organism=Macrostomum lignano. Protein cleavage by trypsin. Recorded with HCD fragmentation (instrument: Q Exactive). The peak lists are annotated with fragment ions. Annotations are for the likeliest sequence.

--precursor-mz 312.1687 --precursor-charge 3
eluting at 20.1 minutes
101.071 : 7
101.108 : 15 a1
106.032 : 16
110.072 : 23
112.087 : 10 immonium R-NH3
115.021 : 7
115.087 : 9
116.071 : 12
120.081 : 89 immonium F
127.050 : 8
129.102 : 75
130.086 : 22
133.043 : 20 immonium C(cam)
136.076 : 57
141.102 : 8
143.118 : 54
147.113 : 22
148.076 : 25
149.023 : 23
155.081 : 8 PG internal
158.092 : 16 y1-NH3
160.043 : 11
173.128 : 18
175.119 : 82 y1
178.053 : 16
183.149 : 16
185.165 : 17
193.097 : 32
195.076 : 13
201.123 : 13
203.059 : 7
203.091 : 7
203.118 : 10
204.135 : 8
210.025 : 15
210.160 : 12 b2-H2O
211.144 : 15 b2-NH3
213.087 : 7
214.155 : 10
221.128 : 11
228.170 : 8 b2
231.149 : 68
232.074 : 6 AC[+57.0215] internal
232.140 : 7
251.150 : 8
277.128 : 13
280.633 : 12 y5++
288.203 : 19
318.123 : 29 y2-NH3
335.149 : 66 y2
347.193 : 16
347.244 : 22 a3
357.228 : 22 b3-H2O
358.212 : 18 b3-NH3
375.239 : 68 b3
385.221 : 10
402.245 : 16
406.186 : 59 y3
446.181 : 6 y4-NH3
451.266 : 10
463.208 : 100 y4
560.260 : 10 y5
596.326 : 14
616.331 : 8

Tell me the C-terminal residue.
Arginine [R].

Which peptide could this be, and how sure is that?
- KVFPGAC[+57.0215]R (99%)